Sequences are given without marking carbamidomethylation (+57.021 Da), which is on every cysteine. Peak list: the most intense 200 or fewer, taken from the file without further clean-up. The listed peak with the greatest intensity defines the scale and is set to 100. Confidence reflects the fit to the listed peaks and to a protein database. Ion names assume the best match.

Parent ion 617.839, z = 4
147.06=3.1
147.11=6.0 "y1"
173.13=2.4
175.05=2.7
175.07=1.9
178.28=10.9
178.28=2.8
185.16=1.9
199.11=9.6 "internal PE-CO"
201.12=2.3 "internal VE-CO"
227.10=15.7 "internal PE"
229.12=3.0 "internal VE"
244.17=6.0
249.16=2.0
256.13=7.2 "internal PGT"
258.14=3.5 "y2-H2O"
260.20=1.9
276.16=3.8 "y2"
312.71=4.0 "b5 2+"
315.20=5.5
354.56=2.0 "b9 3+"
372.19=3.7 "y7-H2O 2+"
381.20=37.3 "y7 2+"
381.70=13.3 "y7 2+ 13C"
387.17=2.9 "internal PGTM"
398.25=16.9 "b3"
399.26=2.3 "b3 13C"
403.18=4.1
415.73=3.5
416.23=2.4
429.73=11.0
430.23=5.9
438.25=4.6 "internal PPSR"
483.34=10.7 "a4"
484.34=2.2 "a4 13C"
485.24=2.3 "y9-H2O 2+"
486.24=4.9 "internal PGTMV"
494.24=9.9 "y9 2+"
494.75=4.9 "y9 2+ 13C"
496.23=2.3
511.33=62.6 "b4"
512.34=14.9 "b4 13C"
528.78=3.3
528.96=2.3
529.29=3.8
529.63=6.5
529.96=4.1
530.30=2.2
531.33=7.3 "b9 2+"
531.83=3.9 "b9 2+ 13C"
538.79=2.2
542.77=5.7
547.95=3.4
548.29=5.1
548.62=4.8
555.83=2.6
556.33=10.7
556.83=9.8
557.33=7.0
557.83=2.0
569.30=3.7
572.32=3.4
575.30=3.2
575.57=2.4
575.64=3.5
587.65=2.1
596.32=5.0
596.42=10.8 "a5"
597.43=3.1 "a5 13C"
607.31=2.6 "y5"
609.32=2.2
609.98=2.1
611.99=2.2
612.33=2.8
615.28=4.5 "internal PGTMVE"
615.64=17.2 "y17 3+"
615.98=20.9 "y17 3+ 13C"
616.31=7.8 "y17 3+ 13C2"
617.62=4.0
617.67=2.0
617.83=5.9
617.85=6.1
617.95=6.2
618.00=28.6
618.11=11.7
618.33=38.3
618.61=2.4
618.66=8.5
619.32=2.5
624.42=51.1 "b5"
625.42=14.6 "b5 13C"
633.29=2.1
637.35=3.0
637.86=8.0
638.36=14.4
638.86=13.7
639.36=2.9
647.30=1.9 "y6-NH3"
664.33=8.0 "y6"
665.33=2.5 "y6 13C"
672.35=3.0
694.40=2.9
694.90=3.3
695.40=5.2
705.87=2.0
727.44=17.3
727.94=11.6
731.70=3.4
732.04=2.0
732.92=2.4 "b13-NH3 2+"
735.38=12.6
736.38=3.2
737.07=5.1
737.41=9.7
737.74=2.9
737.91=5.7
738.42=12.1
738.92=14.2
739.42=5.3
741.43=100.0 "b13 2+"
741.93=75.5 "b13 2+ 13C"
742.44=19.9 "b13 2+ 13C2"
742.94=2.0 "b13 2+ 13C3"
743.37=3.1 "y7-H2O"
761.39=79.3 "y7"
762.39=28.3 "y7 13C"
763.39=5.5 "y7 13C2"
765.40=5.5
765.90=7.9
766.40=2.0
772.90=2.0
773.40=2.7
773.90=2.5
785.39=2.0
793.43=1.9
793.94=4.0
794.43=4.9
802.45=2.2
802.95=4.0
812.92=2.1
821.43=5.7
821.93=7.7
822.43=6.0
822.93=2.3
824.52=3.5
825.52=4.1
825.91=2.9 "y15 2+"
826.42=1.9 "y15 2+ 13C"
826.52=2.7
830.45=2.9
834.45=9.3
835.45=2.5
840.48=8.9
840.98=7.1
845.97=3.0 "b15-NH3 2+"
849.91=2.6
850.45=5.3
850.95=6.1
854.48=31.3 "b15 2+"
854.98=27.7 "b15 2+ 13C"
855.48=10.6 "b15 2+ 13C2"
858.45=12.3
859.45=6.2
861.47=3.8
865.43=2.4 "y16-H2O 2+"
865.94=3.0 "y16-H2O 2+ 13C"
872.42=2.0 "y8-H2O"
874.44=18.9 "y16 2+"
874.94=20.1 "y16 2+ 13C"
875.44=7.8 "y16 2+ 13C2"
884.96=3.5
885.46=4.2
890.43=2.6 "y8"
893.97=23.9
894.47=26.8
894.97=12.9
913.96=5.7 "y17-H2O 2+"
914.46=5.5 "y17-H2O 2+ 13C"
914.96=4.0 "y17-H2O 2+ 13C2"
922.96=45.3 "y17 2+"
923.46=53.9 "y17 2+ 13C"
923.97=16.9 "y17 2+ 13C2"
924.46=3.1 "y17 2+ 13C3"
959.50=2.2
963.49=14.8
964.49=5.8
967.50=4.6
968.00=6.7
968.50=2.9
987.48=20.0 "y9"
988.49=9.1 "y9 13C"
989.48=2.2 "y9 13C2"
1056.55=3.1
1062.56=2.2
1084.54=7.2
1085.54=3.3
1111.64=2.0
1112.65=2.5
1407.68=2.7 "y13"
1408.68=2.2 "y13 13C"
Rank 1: RLQLLPPSRPPPEPEPGTMVEK
Match confidence: firm, 99%
Other contenders: none close
Formula: C110H182N30O32S
Theoretical neutral mass: 2467.3257 Da
Share of listed intensity explained: 58%
Precursor neutral mass: 2467.327 Da
Residues whose order the peaks leave open: R1-Q3, S8-R9, P10-E13, T18-V20

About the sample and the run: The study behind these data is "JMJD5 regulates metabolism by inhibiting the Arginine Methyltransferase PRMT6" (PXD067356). The study covers Homo sapiens and Mus musculus. Sample details: genotype: JMJD5 catalytically dead mutant. Enzymatic digestion was performed using trypsin. The instrument was Orbitrap Fusion Lumos, and the fragmentation method was HCD.